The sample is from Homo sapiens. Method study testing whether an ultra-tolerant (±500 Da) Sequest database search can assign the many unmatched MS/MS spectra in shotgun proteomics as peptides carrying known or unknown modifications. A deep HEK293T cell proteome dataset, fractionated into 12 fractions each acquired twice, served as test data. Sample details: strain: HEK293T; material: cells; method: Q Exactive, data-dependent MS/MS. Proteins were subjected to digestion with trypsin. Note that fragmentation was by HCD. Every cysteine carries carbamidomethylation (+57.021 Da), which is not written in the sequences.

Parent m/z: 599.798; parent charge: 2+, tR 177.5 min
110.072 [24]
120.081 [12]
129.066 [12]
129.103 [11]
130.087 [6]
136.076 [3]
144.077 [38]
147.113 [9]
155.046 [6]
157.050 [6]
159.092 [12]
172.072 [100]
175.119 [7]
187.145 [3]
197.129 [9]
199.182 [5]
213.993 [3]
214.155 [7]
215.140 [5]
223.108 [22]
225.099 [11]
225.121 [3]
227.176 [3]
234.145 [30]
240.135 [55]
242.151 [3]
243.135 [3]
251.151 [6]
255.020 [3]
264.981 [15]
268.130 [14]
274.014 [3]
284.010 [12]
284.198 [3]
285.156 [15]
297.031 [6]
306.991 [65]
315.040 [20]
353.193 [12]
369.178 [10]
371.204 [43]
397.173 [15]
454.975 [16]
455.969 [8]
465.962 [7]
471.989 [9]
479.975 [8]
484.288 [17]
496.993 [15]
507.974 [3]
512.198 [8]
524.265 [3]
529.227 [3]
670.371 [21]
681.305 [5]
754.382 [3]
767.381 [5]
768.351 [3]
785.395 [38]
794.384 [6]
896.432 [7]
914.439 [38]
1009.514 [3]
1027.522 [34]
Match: [Carbamyl]-QLEDWLHSK
Assignment confidence: confident, 99%
Modified residues: carbamylation on the N-terminus
Matched intensity: 58%
Cleavages seen: 8 of 8
Observed mass: 1197.581 Da
Residues the ladder does not order: none
Marked peaks:
110.072 [24] immonium H
120.081 [12] ?
129.066 [12] ?
129.103 [11] y1-H2O
130.087 [6] y1-NH3
136.076 [3] ?
144.077 [38] a1
147.113 [9] y1
155.046 [6] ?
157.050 [6] ?
159.092 [12] immonium W
172.072 [100] b1
175.119 [7] ?
187.145 [3] ?
197.129 [9] ?
199.182 [5] ?
213.993 [3] ?
214.155 [7] ?
215.140 [5] internal LE-CO
223.108 [22] ?
225.099 [11] internal HS
225.121 [3] ?
227.176 [3] ?
234.145 [30] y2
240.135 [55] ?
242.151 [3] ?
243.135 [3] internal LE
251.151 [6] internal LH
255.020 [3] ?
264.981 [15] ?
268.130 [14] b2-NH3
274.014 [3] ?
284.010 [12] ?
284.198 [3] ?
285.156 [15] b2
297.031 [6] ?
306.991 [65] ?
315.040 [20] ?
353.193 [12] y3-H2O
369.178 [10] ?
371.204 [43] y3
397.173 [15] b3-NH3
454.975 [16] ?
455.969 [8] ?
465.962 [7] ?
471.989 [9] ?
479.975 [8] ?
484.288 [17] y4
496.993 [15] ?
507.974 [3] ?
512.198 [8] b4-NH3
524.265 [3] internal WLHS
529.227 [3] b4
670.371 [21] y5
681.305 [5] ?
754.382 [3] ?
767.381 [5] y6-H2O
768.351 [3] ?
785.395 [38] y6
794.384 [6] ?
896.432 [7] y7-H2O
914.439 [38] y7
1009.514 [3] y8-H2O
1027.522 [34] y8